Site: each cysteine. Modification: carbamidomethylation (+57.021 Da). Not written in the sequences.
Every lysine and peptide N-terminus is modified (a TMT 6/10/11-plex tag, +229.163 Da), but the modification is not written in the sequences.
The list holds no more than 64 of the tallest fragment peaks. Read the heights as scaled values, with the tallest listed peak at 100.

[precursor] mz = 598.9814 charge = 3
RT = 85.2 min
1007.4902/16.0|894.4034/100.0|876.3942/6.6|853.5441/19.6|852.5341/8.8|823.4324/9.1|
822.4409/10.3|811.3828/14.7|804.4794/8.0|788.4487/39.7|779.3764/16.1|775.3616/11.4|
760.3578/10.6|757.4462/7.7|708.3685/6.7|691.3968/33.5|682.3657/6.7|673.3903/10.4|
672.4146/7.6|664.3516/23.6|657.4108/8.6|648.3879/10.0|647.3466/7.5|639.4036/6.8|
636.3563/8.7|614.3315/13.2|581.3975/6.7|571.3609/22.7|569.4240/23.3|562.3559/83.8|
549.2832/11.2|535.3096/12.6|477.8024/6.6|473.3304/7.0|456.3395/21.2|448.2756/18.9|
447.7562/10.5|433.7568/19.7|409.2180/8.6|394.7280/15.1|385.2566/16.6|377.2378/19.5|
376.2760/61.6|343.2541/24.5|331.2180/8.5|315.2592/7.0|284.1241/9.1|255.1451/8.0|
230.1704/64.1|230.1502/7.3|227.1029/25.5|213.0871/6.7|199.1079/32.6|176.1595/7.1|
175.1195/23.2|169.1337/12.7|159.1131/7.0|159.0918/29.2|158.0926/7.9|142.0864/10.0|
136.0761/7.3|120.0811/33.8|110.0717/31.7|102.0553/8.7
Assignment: FASEN[+0.9840]DLPEWK
Match confidence: confident, 99%
PTMs: deamidation on N5 | Calculated monoisotopic mass: 1793.9242 Da | Error: -1.0 ppm | Bond coverage: 10 of 10 | Neutral mass: 1793.922 Da | Order taken from the database: none
Matched peaks:
m/z 102.06: Imm-E
m/z 120.08: Imm-F
m/z 159.09: Imm-W
m/z 199.11: internal-PE-CO
m/z 227.10: internal-PE
m/z 230.17: tag ion
m/z 376.28: y1
m/z 377.24: b1
m/z 394.73: y4++
m/z 448.28: b2
m/z 535.31: b3
m/z 562.36: y2
m/z 636.36: a4
m/z 664.35: b4
m/z 673.39: y3-H2O
m/z 691.40: y3
m/z 779.38: b5
m/z 788.45: y4
m/z 876.39: b6-H2O
m/z 894.40: b6
m/z 1007.49: b7

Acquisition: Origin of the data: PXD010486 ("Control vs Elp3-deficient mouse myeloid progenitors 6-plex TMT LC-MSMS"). The sample was obtained from Mus musculus. FACS-sorted Lin- Sca1- Kit+ cells; RIPA lysis, methanol-chloroform precipitation, TCEP/iodoacetamide, trypsin; TMT 6-plex labelling, offline C18 reversed-phase fractionation into 10 pools; nanoLC C18, Q Exactive Plus, top-20 DDA HCD. Experimental condition: material: bone marrow myeloid progenitor cells (Lineage- Sca1- Kit+); genotypes mixed: control (Elp3 floxed) and Elp3-deficient (Elp3 floxed vav-iCre), 3 each. Proteins were cut into peptides with trypsin.